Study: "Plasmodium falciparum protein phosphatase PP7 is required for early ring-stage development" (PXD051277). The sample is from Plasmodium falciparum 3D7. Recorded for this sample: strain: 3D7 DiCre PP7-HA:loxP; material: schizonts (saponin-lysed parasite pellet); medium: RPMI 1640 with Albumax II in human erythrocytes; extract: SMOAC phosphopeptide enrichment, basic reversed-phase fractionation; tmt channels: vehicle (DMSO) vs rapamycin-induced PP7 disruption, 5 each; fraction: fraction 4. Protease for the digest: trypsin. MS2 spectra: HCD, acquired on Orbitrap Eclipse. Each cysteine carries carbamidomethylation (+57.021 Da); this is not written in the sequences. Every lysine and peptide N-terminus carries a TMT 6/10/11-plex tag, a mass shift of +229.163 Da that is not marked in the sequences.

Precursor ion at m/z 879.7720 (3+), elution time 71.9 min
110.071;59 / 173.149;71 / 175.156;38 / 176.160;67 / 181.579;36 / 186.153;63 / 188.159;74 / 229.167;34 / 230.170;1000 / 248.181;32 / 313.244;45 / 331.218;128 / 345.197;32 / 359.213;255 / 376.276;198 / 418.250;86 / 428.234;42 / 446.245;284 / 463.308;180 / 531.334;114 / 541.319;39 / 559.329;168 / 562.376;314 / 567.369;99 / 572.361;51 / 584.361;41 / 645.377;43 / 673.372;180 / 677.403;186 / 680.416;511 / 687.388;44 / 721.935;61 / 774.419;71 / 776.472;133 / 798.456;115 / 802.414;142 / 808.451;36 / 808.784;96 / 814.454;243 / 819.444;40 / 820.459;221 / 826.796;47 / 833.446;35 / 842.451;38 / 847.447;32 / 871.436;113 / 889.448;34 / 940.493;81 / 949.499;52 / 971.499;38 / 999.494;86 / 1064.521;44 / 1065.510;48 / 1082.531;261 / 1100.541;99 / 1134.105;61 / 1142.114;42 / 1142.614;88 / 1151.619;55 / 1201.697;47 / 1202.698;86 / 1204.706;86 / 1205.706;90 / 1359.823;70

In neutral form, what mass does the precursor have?
Multiplying (m/z − 1.00728) by 3 gives a neutral mass of 2636.294 Da.

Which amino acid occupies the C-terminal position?
Lysine (K)

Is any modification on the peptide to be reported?
Yes, list phosphorylation on S6 and phosphorylation on T8.

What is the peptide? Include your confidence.
#1 ESINES[Phospho]QT[Phospho]PEKVDVSK (confidence 99%)

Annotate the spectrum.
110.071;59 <?> / 173.149;71 <?> / 175.156;38 <?> / 176.160;67 <?> / 181.579;36 <?> / 186.153;63 <?> / 188.159;74 <?> / 229.167;34 <?> / 230.170;1000 <cleaved tag> / 248.181;32 <?> / 313.244;45 <?> / 331.218;128 <a1> / 345.197;32 <?> / 359.213;255 <b1> / 376.276;198 <y1> / 418.250;86 <a2> / 428.234;42 <b2-18> / 446.245;284 <b2> / 463.308;180 <y2> / 531.334;114 <a3> / 541.319;39 <b3-18> / 559.329;168 <b3> / 562.376;314 <y3> / 567.369;99 <y6^2> / 572.361;51 <internal-KVD> / 584.361;41 <internal-PEK> / 645.377;43 <a4> / 673.372;180 <b4> / 677.403;186 <y4> / 680.416;511 <y8^2> / 687.388;44 <?> / 721.935;61 <y9-98^2> / 774.419;71 <a5> / 776.472;133 <y5> / 798.456;115 <internal-PEKVD> / 802.414;142 <b5> / 808.451;36 <?> / 808.784;96 <?> / 814.454;243 <?> / 819.444;40 <?> / 820.459;221 <?> / 826.796;47 <?> / 833.446;35 <?> / 842.451;38 <?> / 847.447;32 <?> / 871.436;113 <b6-98> / 889.448;34 <?> / 940.493;81 <?> / 949.499;52 <?> / 971.499;38 <?> / 999.494;86 <b7-98> / 1064.521;44 <?> / 1065.510;48 <?> / 1082.531;261 <b15-98^2> / 1100.541;99 <?> / 1134.105;61 <?> / 1142.114;42 <?> / 1142.614;88 <?> / 1151.619;55 <?> / 1201.697;47 <?> / 1202.698;86 <?> / 1204.706;86 <?> / 1205.706;90 <?> / 1359.823;70 <y8>

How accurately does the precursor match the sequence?
The expected m/z is 879.7725, making the error -0.5 ppm.

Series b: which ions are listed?
b1, b2, b3, b4 and b5.

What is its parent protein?
Uncharacterized protein (PF3D7_0724100, Q8IBL1), residues 227 to 242.

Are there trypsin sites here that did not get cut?
The enzyme failed to cut after K11, giving a count of 1.